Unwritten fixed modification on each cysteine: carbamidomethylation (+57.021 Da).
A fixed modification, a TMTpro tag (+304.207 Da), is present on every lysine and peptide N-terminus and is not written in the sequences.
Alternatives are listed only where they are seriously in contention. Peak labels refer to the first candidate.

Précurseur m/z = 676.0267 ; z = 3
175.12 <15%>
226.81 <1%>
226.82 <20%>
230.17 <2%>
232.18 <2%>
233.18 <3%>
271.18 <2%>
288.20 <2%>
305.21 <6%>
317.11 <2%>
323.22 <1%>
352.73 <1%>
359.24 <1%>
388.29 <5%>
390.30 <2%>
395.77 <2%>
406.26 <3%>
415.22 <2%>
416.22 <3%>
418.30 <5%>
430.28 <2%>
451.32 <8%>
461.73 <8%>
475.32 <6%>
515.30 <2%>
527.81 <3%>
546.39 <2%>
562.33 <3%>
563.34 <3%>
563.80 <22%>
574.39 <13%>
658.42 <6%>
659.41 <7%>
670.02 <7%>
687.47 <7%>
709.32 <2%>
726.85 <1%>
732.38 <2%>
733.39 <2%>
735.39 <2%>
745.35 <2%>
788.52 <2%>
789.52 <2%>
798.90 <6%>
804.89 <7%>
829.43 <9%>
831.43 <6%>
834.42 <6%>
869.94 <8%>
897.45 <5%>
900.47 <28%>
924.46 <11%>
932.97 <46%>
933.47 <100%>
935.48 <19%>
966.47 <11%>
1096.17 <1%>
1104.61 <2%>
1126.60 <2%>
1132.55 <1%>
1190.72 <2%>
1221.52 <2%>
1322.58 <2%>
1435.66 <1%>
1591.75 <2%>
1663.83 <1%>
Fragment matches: 175.12 y(1) +R; 288.20 y(2) +I; 359.24 y(3) +A; 430.28 y(4) +A; 732.38 y(7) +GMN; 829.43 y(8) +P; 415.22 y(8)^2; 900.47 y(9) +A; 726.85 y(15)^2; 804.89 y(17)^2 +GV; 418.30 b(1) +I; 475.32 b(2) +G; 574.39 b(3) +V; 687.47 b(4) +L; 788.52 b(5) +T; 1126.60 b(9); 271.18 y(2)-NH3; 1221.52 y(13)-NH3; 1322.58 y(14)-NH3; 1435.66 y(15)-NH3; 1591.75 y(17)-NH3; 390.30 a(1); 546.39 a(3); 670.02 prec-H2O^3; 305.21 cleaved tag
Possible sequences: {"IGVLTSGGDAPGMNAAIR, carrying a sodium ion in place of a proton (+21.982 Da) at an undetermined site": "fairly high, 90%"}

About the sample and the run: Cleaved with trypsin. Acquisition instrument: Orbitrap Fusion Lumos.